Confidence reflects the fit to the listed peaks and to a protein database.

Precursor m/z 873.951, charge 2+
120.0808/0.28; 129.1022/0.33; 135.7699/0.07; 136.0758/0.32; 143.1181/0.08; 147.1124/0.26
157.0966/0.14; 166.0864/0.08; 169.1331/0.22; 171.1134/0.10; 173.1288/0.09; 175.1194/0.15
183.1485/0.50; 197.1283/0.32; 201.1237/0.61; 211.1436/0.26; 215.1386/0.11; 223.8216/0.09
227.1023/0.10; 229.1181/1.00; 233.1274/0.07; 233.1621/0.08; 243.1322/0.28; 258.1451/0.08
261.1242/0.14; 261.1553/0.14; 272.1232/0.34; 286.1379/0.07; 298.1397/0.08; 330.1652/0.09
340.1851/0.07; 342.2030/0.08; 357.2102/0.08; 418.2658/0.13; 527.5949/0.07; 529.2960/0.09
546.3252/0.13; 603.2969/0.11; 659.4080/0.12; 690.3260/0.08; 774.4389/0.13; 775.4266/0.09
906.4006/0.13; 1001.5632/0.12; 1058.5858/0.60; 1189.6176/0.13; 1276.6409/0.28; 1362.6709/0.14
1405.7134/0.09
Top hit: VEIESMGGGIDIQGTLK
Confidence: firm, 99%
Could also be: none found
PTMs: none
Molecular formula: C74H127N19O27S
Intensity explained: 53%
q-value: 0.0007
Measured neutral mass: 1745.887 Da
Ion assignments: 147.1124 -> y(1), 418.2658 -> y(4), 546.3252 -> y(5), 659.4080 -> y(6), 774.4389 -> y(7), 1001.5632 -> y(10), 1058.5858 -> y(11), 1189.6176 -> y(12), 1405.7134 -> y(14), 229.1181 -> b(2), 342.2030 -> b(3), 129.1022 -> y(1)-H2O, 529.2960 -> y(5)-NH3, 201.1237 -> a(2), 143.1181 -> internal-GI-CO, 171.1134 -> internal-GI, 197.1283 -> internal-TL-H2O, 215.1386 -> internal-TL, 243.1322 -> internal-EI, 286.1379 -> internal-GID, 330.1652 -> internal-IES

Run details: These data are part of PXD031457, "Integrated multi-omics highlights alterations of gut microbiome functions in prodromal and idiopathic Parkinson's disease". Sample details: organism: human gut metagenome; material: feces. For digestion, trypsin was used. MS instrument: Q Exactive HF.